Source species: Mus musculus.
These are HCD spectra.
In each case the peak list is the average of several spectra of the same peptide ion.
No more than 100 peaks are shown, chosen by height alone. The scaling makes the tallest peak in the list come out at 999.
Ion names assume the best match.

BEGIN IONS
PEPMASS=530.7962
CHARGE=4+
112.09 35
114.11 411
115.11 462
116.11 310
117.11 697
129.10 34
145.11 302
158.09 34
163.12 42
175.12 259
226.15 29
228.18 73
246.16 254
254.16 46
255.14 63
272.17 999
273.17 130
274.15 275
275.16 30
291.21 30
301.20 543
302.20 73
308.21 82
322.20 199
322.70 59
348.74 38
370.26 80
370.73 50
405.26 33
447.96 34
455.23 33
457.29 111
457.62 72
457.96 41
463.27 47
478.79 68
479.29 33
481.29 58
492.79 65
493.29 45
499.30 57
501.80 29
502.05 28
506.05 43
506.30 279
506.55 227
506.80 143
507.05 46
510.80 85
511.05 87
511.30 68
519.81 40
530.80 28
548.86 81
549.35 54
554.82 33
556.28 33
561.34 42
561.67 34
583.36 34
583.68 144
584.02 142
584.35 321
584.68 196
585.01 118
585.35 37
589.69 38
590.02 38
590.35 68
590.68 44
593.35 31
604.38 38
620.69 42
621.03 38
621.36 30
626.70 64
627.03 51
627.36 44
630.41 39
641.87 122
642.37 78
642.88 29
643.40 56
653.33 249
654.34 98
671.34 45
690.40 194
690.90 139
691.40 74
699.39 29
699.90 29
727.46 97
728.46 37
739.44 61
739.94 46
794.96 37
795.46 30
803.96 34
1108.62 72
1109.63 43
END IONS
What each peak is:
175.12  y1 +R
272.17  y2 +P
274.15  b1 +[+144.1021]-E
643.40  b3 +PK[+144.1021]
322.20  b3^2+
370.73  b4^2+ +P
492.79  b6^2+ +PF
457.29  b8^3+ +LK[+144.1021]
561.34  b12^3+
158.09  y1-17
254.16  y2-18
255.14  y2-17
556.28  y6-98
653.33  y7-98
463.27  y8-98^2+
519.81  y9-98^2+
593.35  y10-98^2+
641.87  y11-98^2+
690.40  y12-98^2+
246.16  a1
506.30  precursor-98^4+
530.80  precursor^4+
370.26  int PK[+144.1021]
630.41  int PFLK[+144.1021]
727.46  int PPFLK[+144.1021]
112.09  R-17 immonium
145.11  cleaved tag
114.11  reporter
115.11  reporter
116.11  reporter
117.11  reporter
273.17  y2 13C
275.16  b1 13C
322.70  b3^2+ 13C
457.62  b8^3+ 13C
457.96  b8^3+ 13C2
493.29  b6^2+ 13C
506.55  precursor-98^4+ 13C
506.80  precursor-98^4+ 13C2
507.05  precursor-98^4+ 13C3
561.67  b12^3+ 13C
642.37  y11-98^2+ 13C
642.88  y11-98^2+ 13C2
654.34  y7-98 13C
690.90  y12-98^2+ 13C
691.40  y12-98^2+ 13C2
728.46  int PPFLK[+144.1021] 13C
Candidate: [+144.1021]-EPK[+144.1021]PPFLK[+144.1021]PTGGS[+79.9663]PR
Match probability: 0.98
Molecular formula: C86[13C]9H155N23[15N]3O26P
Monoisotopic mass: 2119.1556 Da
Matched intensity: 66%
Bonds covered: 8 of 14
Species: Mus musculus
Order not shown by the fragments: P2-K3, P5-F6, L7-K8, P9-G12